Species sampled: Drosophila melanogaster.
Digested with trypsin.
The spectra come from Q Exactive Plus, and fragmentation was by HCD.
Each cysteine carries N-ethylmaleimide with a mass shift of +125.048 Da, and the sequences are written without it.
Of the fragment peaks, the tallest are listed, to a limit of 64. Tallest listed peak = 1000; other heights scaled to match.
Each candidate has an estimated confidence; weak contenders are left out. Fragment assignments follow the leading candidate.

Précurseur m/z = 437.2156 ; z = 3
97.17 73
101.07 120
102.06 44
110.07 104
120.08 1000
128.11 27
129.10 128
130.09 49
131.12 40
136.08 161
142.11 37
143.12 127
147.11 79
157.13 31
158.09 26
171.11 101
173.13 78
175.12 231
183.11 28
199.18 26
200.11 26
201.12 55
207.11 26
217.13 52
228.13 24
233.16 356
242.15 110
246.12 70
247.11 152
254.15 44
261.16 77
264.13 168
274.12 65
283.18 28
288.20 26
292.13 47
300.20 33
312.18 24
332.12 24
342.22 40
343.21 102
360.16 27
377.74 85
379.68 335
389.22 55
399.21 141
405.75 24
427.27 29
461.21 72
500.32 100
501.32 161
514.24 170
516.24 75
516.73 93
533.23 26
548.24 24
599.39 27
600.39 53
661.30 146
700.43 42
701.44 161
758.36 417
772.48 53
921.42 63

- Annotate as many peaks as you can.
    120.08 imm F
  758.36 y6
  233.16 a2
  379.68 y6^2
  175.12 y1
  514.24 y4
  264.13 internal QY-CO
  136.08 imm Y
  661.30 y5
  399.21 y3
  101.07 imm Q
  242.15 internal LQ
  110.07 imm H
  516.73 y8-NH3^2
  261.16 b2
  516.24 y8-H2O^2
  461.21 y7^2
  921.42 y7
  389.22 b3
  292.13 internal QY
  360.16 internal PFD
  158.09 y1-NH3
  200.11 y3^2
  312.18 y2

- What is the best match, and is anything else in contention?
  FLQYPFDSHR
Posterior probability: 99%

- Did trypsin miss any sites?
  No site was missed.

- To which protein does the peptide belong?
  RNA polymerase II-associated factor 1 homolog (atms, Q9VN55), residues 47 to 56.